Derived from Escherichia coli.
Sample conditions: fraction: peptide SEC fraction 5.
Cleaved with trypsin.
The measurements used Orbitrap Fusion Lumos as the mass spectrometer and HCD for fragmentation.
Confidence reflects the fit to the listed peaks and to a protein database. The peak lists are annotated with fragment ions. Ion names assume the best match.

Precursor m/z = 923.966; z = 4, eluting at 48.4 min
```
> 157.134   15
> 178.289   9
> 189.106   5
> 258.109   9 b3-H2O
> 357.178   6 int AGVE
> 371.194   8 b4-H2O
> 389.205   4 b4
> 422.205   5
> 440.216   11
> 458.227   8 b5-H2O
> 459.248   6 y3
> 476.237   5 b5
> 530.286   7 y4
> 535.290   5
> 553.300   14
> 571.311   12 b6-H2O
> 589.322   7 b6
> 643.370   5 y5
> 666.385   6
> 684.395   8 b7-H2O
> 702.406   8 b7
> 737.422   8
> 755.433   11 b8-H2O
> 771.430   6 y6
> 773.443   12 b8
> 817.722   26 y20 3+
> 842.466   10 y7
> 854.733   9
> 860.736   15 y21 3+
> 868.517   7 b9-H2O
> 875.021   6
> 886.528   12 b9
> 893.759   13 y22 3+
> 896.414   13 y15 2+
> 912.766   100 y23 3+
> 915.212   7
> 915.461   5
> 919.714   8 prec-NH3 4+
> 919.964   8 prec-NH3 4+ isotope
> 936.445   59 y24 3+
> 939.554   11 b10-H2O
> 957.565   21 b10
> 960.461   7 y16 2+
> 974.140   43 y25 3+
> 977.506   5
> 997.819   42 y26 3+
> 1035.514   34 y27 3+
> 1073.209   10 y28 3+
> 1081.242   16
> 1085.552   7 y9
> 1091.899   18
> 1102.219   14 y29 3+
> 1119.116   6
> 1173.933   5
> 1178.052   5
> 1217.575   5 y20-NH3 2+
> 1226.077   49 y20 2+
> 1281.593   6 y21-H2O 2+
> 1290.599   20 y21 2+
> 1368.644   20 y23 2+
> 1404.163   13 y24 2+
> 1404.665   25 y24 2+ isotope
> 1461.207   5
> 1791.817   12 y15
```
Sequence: TSSLSILAIAGVEPYQE(me)KPGEEYMNEAQLAHFR
Conf.: 0.80
Measured neutral mass: 3691.835 Da